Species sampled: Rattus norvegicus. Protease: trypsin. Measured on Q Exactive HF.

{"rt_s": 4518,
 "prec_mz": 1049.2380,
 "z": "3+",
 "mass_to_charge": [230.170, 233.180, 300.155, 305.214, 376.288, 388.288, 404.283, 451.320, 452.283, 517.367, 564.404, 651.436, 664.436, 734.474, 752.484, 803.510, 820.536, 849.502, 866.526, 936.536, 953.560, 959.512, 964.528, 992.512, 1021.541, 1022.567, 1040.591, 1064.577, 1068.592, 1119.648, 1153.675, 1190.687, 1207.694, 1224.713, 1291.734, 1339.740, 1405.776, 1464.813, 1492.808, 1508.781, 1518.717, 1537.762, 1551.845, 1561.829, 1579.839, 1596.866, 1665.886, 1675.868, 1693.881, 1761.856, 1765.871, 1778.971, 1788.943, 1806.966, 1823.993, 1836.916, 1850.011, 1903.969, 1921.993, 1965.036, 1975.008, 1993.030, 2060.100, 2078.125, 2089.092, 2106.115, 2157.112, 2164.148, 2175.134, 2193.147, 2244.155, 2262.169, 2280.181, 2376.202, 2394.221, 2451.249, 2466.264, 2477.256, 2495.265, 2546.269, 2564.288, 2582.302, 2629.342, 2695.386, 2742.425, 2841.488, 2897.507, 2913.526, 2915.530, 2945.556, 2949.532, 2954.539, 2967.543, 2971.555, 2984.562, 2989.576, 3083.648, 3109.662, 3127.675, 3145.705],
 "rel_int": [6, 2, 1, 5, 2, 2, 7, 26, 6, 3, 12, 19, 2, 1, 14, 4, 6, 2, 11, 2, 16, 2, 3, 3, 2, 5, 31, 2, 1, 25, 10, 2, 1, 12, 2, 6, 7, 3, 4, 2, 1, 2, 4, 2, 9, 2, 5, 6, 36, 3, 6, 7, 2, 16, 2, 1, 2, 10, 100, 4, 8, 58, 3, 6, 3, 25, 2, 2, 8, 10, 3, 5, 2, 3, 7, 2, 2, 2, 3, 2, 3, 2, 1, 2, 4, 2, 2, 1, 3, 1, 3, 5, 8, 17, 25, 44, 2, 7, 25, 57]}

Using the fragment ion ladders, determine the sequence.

Precursor m/z 1049.2380, charge 3+, neutral mass 3144.692 Da.

For the y series, read from the C-terminus and start from water plus a proton (19.018):
y1 451.320: +432.302 = K(+304.21)
y2 564.404: +113.084 = L/I
y3 651.436: +87.032 = S
y4 752.484: +101.048 = T
y5 866.526: +114.042 = N
y6 953.560: +87.034 = S
y7 1040.591: +87.031 = S
y8 1153.675: +113.084 = L/I
y9 1224.713: +71.038 = A
y10 1339.740: +115.027 = D
y(n) 2629.342: +1289.602 = an unresolved gap
y(n) 2742.425: +113.083 = L/I
MH+ minus the last y ion: 403.27 = V with the terminal +304.21

Stepping through the b ions from the N-terminus, beginning from a proton (1.007):
b1 404.283: +403.276 = V with the terminal +304.21
b2 517.367: +113.084 = L/I
b3 664.436: +147.069 = F
b4 820.536: +156.100 = R
b(n) 1119.648: +299.112 = an unresolved gap
b(n) 1190.687: +71.039 = A
b(n) 1291.734: +101.047 = T
b(n) 1405.776: +114.042 = N
b(n) 1492.808: +87.032 = S
b(n) 1579.839: +87.031 = S
b(n) 1693.881: +114.042 = N
b(n) 1806.966: +113.085 = L/I
b(n) 1921.993: +115.027 = D
b(n) 1993.030: +71.037 = A
b(n) 2106.115: +113.085 = L/I
b(n) 2193.147: +87.032 = S
b(n) 2280.181: +87.034 = S
b(n) 2394.221: +114.040 = N
b(n) 2495.265: +101.044 = T
b(n) 2582.302: +87.037 = S
b(n) 2695.386: +113.084 = L/I
Remaining mass between the last b ion and MH+ - H2O: 432.30 = K(+304.21)

Result: (tmtpro)-VLFR(299.112 Da)ATNSSNLDALSSNTSLK(tmtpro), incomplete where a mass is shown. Any L could be I.

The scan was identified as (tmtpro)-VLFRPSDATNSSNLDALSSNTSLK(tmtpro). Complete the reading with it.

Gap 299.112 -> PSD (299.112)
Whole peptide: calculated 3144.691 Da, measured 3144.692.

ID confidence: 99%
Peak assignments: 451.320 [y1]; 564.404 [y2]; 651.436 [y3]; 752.484 [y4]; 866.526 [y5]; 953.560 [y6]; 1040.591 [y7]; 1153.675 [y8]; 1224.713 [y9]; 1339.740 [y10]; 2629.342 [y22]; 2742.425 [y23]; 404.283 [b1]; 517.367 [b2]; 664.436 [b3]; 820.536 [b4]; 1119.648 [b7]; 1190.687 [b8]; 1291.734 [b9]; 1405.776 [b10]; 1492.808 [b11]; 1579.839 [b12]; 1693.881 [b13]; 1806.966 [b14]; 1921.993 [b15]; 1993.030 [b16]; 2106.115 [b17]; 2193.147 [b18]; 2280.181 [b19]; 2394.221 [b20]; 2495.265 [b21]; 2582.302 [b22]; 2695.386 [b23]; 734.474 [y4-H2O]; 849.502 [y5-NH3]; 936.536 [y6-NH3]; 1207.694 [y9-NH3]; 803.510 [b4-NH3]; 1561.829 [b12-H2O]; 1675.868 [b13-H2O]; 1788.943 [b14-H2O]; 1903.969 [b15-H2O]; 1975.008 [b16-H2O]; 2089.092 [b17-NH3]; 2175.134 [b18-H2O]; 2262.169 [b19-H2O]; 2376.202 [b20-H2O]; 2477.256 [b21-H2O]; 2564.288 [b22-H2O]; 376.288 [a1]; 1464.813 [a11]; 1551.845 [a12]; 1665.886 [a13]; 1778.971 [a14]; 1965.036 [a16]; 2078.125 [a17]; 3145.705 [precursor]; 300.155 [int(LDA)]; 305.214 [whole tag]